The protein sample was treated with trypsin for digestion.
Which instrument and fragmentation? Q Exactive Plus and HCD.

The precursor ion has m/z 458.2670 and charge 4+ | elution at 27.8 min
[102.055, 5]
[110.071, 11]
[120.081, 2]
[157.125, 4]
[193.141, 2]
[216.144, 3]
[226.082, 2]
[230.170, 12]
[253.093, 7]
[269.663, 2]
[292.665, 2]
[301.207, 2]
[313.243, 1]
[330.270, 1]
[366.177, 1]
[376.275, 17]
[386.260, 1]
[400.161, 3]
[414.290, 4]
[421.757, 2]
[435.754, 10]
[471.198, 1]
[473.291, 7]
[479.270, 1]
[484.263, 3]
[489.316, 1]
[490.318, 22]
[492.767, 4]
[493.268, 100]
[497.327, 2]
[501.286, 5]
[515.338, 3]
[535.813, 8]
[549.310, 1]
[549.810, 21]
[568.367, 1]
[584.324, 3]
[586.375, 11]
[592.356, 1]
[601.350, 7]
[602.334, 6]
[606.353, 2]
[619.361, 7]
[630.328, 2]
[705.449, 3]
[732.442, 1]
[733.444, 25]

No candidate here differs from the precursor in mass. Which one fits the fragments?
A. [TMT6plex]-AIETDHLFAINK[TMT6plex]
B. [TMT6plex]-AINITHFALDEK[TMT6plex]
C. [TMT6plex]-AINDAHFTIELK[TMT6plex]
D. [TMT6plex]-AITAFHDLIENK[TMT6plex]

D fits best. The matched b and y ions number 4 for A, 5 for B, 3 for C and 14 for D.

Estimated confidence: near certain, 99%
Peak identities: 493.27: b(7)++, 733.44: b(5), 490.32: y(2), 549.81: b(8)++, 376.28: y(1), 230.17: intact tag, 110.07: H immonium, 586.38: b(4), 435.75: b(6)++, 619.36: y(3), 253.09: HD internal, 601.35: y(3)-H2O, 473.29: y(2)-NH3, 602.33: y(3)-NH3, 102.06: E immonium, 414.29: b(2), 400.16: FHD internal, 484.26: b(7)-H2O++, 515.34: b(3), 705.45: a(5), 301.21: b(1), 120.08: F immonium, 606.35: b(9)++, 497.33: b(3)-H2O, 366.18: HDL internal, 732.44: y(4), 549.31: y(7)++, 471.20: AFHD internal, 568.37: b(4)-H2O